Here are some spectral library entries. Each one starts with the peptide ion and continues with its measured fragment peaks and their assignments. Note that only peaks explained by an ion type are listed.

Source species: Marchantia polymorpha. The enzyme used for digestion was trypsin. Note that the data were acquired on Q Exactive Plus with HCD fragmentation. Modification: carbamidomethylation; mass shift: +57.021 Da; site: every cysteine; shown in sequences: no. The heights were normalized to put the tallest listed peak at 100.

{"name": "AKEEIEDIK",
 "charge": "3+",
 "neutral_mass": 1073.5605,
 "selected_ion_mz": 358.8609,
 "msms": [[102.06, 33, "imm. E"], [129.10, 100, "y1-H2O"], [130.09, 39, "y1-NH3"], [147.11, 80, "y1"], [183.11, 8, "b2-NH3"], [200.14, 21, "b2"], [242.19, 9, "y2-H2O"], [260.20, 70, "y2"], [311.17, 12, "b3-H2O"], [329.18, 9, "b3"], [369.17, 3, "int. KEE-H2O"], [375.22, 18, "y3"], [387.19, 4, "int. KEE"], [430.23, 3, "a4"], [440.21, 11, "b4-H2O"], [458.22, 26, "b4"], [486.25, 29, "y4-H2O"], [504.26, 35, "y4"], [571.31, 3, "b5"], [617.35, 6, "y5"]]}
Match confidence: high

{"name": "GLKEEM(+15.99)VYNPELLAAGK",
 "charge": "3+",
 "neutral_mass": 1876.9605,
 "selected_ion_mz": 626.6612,
 "msms": [[102.06, 5, "imm. E"], [129.10, 28, "y1-H2O"], [130.09, 4, "y1-NH3"], [136.08, 100, "imm. Y"], [143.12, 15, "a2"], [147.11, 7, "y1"], [171.11, 6, "b2"], [186.12, 3, "y2-H2O"], [199.11, 8, "int. PE-CO"], [199.18, 8, "int. LL-CO"], [204.13, 11, "y2"], [212.10, 3, "int. NP"], [215.14, 5, "int. EL-CO"], [227.10, 13, "int. PE"], [227.17, 6, "int. LL"], [243.13, 8, "int. EL"], [275.17, 11, "y3"], [278.11, 11, "int. YN"], [340.19, 11, "int. PEL"], [341.14, 3, "int. NPE"], [346.21, 17, "y4"], [352.67, 11, "b6++"], [388.12, 5, "int. EEM(+15.99)-H2O"], [390.73, 5, "y8-H2O++"], [399.74, 45, "y8++"], [402.20, 3, "b7++"], [406.13, 4, "int. EEM(+15.99)"], [410.24, 4, "b4-H2O"], [453.27, 5, "int. PELL"], [454.23, 3, "int. NPEL"], [459.29, 15, "y5"], [524.31, 4, "int. PELLA"], [534.22, 6, "int. KEEM(+15.99)"], [557.29, 8, "b5"], [572.37, 22, "y6"], [595.34, 4, "int. PELLAA"], [640.33, 7, "b6-CH4SO"], [683.40, 5, "y7-H2O"], [701.42, 10, "y7"], [704.33, 23, "b6"], [780.46, 3, "y8-H2O"], [785.38, 6, "b7-H2O"], [798.47, 61, "y8"], [803.39, 32, "b7"], [866.43, 24, "b16++"], [912.51, 17, "y9"]]}
Match confidence: high

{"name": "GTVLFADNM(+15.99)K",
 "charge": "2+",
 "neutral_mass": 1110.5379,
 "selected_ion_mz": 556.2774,
 "msms": [[120.08, 26, "imm. F"], [129.10, 44, "y1-H2O"], [130.09, 27, "y1-NH3"], [131.08, 7, "a2"], [141.07, 11, "b2-H2O"], [147.11, 60, "y1"], [159.08, 15, "b2"], [230.15, 34, "a3"], [240.13, 100, "b3-H2O"], [258.14, 38, "b3"], [294.15, 11, "y2"], [343.23, 8, "a4"], [371.23, 6, "b4"], [408.19, 19, "y3"], [500.28, 7, "b5-H2O"], [523.22, 14, "y4"], [530.25, 17, "y5-CH4SO"], [594.25, 44, "y5"], [677.32, 49, "y6-CH4SO"], [741.32, 81, "y6"], [790.40, 21, "y7-CH4SO"]]}
Match confidence: high

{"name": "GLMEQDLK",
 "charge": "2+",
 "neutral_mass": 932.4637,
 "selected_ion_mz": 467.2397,
 "msms": [[101.07, 4, "imm. Q"], [104.05, 34, "imm. M"], [129.10, 11, "y1-H2O"], [130.09, 6, "y1-NH3"], [143.12, 100, "a2"], [147.11, 12, "y1"], [171.11, 24, "b2"], [201.12, 2, "int. DL-CO"], [229.12, 2, "int. DL"], [233.09, 6, "int. ME-CO"], [240.10, 2, "int. EQ-H2O"], [242.19, 2, "y2-H2O"], [244.09, 7, "int. QD"], [258.11, 2, "int. EQ"], [260.20, 22, "y2"], [261.09, 10, "int. ME"], [355.12, 6, "int. EQD-H2O"], [357.18, 2, "int. QDL"], [373.14, 4, "int. EQD"], [373.18, 1, "y6-H2O++"], [375.22, 8, "y3"], [382.19, 6, "y6++"], [389.15, 2, "int. MEQ"], [485.27, 4, "y4-H2O"], [503.28, 12, "y4"], [504.17, 12, "int. MEQD"], [614.31, 8, "y5-H2O"], [632.32, 32, "y5"], [745.36, 2, "y6-H2O"], [763.36, 61, "y6"]]}
Match confidence: high